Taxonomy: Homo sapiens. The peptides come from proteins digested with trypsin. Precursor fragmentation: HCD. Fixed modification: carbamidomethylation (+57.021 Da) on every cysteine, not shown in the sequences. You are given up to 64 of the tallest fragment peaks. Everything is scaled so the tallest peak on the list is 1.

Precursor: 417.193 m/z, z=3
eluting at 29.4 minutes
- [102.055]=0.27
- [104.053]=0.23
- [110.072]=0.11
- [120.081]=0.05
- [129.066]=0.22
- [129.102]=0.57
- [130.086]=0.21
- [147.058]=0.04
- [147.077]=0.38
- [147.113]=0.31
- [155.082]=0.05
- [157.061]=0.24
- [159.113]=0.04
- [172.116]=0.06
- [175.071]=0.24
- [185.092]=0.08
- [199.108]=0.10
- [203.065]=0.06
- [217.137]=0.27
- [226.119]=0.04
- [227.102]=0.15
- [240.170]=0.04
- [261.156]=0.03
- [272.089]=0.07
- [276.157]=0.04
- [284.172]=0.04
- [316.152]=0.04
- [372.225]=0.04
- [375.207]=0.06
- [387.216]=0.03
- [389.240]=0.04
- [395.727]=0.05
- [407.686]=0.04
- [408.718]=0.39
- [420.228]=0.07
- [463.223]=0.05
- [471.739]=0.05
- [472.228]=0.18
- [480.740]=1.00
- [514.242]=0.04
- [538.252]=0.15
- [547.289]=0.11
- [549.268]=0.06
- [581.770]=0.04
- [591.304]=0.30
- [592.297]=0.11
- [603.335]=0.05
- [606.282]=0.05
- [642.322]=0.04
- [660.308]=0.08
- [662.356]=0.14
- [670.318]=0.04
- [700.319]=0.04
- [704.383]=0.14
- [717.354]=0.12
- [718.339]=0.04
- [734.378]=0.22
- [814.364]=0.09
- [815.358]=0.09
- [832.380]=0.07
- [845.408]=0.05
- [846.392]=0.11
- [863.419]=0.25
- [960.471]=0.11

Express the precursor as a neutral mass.
1248.557 Da, the result of (m/z minus 1.00728) times 3.

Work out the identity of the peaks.
147.113 y1 +K
261.156 y2 +N
603.335 y4 +RW
734.378 y5 +M
863.419 y6 +E
960.471 y7 +P
480.740 y7++
538.252 y8++ +D
581.770 y9++ +S
175.071 b2 +SS
129.102 y1-H2O
130.086 y1-NH3
717.354 y5-NH3
845.408 y6-H2O
846.392 y6-NH3
471.739 y7-H2O++
472.228 y7-NH3++
157.061 b2-H2O
272.089 b3-H2O
147.077 a2
199.108 internal PE-CO
203.065 internal SD
227.102 internal PE
514.242 internal PEMR
700.319 internal PEMRW
814.364 internal PEMRWN
102.055 imm E
104.053 imm M

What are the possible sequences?
1) SSDPEMRWNK (prob. 0.99)